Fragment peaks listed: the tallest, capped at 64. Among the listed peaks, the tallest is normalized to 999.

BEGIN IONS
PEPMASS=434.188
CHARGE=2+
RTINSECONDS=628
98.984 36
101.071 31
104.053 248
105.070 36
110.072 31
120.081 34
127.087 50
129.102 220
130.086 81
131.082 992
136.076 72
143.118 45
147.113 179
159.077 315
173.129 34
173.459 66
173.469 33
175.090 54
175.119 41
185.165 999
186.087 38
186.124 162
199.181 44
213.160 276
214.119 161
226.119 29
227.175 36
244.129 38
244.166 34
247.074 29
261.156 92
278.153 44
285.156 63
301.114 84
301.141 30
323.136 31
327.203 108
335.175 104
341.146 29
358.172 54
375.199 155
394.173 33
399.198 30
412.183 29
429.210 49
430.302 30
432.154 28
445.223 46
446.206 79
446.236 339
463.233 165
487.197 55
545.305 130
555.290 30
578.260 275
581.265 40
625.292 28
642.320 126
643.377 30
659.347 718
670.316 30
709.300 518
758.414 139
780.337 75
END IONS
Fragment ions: 147.113 [y1 +K] | 278.153 [y2 +M] | 335.175 [y3 +G] | 463.233 [y4 +Q] | 578.260 [y5 +D] | 709.300 [y6 +M] | 780.337 [y7 +A] | 159.077 [b2 +SA] | 129.102 [y1-H2O] | 130.086 [y1-NH3] | 445.223 [y4-H2O] | 446.206 [y4-NH3] | 131.082 [a2] | 301.114 [int. DQG] | 432.154 [int. MDQG] | 101.071 [Imm-Q] | 104.053 [Imm-M]
Interpretation: SAMDQGMK
Probability correct: 0.99
Mods: none; Molecular formula: C33H58N10O13S2; Monoisotopic mass: 866.3626 Da; Backbone bonds with an ion: 7 of 7

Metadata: Digest: trypsin. MS/MS on Orbitrap Fusion, fragmentation by HCD.